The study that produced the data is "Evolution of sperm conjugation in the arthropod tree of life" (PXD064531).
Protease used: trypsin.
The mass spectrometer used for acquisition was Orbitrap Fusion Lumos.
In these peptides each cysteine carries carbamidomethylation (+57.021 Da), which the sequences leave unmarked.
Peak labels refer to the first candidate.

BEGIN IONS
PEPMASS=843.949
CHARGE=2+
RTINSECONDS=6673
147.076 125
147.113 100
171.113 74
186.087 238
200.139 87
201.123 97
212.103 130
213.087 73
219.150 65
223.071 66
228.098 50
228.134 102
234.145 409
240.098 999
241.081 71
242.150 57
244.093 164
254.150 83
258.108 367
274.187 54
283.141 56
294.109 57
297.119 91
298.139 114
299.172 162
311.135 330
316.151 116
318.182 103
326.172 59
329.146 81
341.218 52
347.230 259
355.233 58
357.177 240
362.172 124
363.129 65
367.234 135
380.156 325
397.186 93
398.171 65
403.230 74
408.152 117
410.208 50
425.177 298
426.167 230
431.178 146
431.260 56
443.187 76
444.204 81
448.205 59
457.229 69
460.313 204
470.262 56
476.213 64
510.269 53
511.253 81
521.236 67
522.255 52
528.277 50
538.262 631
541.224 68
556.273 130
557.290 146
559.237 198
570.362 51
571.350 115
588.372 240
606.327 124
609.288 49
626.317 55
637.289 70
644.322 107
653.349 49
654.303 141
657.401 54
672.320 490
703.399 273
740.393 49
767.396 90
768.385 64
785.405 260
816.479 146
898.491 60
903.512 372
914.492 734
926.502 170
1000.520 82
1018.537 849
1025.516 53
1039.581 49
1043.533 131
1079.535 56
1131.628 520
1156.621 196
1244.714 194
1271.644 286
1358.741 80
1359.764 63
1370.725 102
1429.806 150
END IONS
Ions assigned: 147.113 [y1 +K]; 234.145 [y2 +S]; 347.230 [y3 +I]; 460.313 [y4 +L]; 588.372 [y5 +Q]; 703.399 [y6 +D]; 816.479 [y7 +L]; 903.512 [y8 +S]; 1018.537 [y9 +D]; 1131.628 [y10 +I]; 1244.714 [y11 +L]; 1358.741 [y12 +N]; 1429.806 [y13 +A]; 258.108 [b2 +EQ]; 329.146 [b3 +A]; 443.187 [b4 +N]; 556.273 [b5 +L]; 570.362 [y5-18]; 571.350 [y5-17]; 1000.520 [y9-18]; 240.098 [b2-18]; 241.081 [b2-17]; 311.135 [b3-18]; 425.177 [b4-18]; 426.167 [b4-17]; 538.262 [b5-18]; 528.277 [a5]; 186.087 [int. AN]; 200.139 [int. NL-28]; 201.123 [int. SL]; 228.134 [int. NL]; 242.150 [int. QL]; 244.093 [int. DQ]; 298.139 [int. IDS-18]; 299.172 [int. ANL]; 316.151 [int. IDS]; 341.218 [int. NLI]; 355.233 [int. QLI]; 357.177 [int. LDQ]; 431.178 [int. DSLD]; 470.262 [int. LDQL]
Likeliest peptide: EQANLIDSLDQLISK (prob. 0.99)
Mods: none | Molecular formula: C72H123N19O27 | Theoretical neutral mass: 1685.8836 Da | Share of listed intensity explained: 58% | Backbone bonds with an ion: 13 of 14 | Residues whose order the peaks leave open: E1-Q2